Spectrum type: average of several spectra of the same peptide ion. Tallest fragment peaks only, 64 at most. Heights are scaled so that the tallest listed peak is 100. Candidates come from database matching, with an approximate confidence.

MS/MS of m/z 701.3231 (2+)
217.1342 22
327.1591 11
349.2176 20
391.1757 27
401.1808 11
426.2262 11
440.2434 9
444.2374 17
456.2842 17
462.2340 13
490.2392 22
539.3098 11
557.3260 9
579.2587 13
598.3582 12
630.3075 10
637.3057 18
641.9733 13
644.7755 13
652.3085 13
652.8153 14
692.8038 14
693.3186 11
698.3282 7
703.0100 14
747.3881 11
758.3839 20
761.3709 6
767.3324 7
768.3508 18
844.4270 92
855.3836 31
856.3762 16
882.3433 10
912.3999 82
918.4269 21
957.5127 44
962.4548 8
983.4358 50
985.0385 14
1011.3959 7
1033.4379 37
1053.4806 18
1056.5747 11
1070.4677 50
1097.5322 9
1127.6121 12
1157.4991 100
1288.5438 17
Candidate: LMSSAGSMFVDEK (confidence 0.99)
Chemical formula: C59H96N14O21S2 | Monoisotopic mass: 1400.6316 Da | Intensity explained: 50%
Assignments: 391.1757 is y3, 637.3057 is y5, 768.3508 is y6, 855.3836 is y7, 983.4358 is y9, 1070.4677 is y10, 1157.4991 is y11, 579.2587 is y11^2+, 1288.5438 is y12, 644.7755 is y12^2+, 490.2392 is b5, 912.3999 is b9, 401.1808 is b4-H2O, 217.1342 is a2, 462.2340 is a5, 692.8038 is precursor-NH3^2+, 856.3762 is y7 isotope

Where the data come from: Origin (species): Zea mays. Fragmentation by CID.